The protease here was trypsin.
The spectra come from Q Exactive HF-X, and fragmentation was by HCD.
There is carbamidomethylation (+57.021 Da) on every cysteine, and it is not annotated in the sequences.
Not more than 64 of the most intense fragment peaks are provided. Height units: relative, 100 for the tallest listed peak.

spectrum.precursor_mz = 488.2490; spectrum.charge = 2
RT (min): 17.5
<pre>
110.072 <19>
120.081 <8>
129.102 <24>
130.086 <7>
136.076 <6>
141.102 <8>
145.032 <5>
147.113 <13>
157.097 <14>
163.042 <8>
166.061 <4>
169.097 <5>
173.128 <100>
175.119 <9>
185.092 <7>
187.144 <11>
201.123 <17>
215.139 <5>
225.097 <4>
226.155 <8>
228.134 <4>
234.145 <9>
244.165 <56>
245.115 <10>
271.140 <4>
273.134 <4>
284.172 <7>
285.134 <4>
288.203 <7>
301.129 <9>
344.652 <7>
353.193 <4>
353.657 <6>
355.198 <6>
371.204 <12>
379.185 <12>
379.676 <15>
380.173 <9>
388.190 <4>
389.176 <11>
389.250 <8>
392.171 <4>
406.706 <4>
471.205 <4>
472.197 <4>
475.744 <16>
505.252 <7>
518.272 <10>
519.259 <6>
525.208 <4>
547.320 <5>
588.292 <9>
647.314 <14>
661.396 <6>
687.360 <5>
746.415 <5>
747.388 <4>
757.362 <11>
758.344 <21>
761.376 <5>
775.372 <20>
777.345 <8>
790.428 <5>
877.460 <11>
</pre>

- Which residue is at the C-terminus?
  Lysine (K).

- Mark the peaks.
  m/z 147.113: y1+
m/z 234.145: y2+
m/z 371.204: y3+
m/z 518.272: y4+
m/z 647.314: y5+
m/z 775.372: y6+
m/z 388.190: y6++
m/z 201.123: b2+
m/z 129.102: y1-H2O+
m/z 130.086: y1-NH3+
m/z 353.193: y3-H2O+
m/z 757.362: y6-H2O+
m/z 758.344: y6-NH3+
m/z 379.185: y6-H2O++
m/z 379.676: y6-NH3++
m/z 173.128: a2+
m/z 225.097: internal-HS
m/z 285.134: internal-FH
m/z 110.072: Imm-H
m/z 120.081: Imm-F

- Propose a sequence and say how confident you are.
  SLQEFHSK - 99%
Likely also present: VHCHATAVVPCGR (3+), giving y1+ 175.119, y3+ 392.171, y5+ 588.292, y6+ 687.360, b7+ 777.345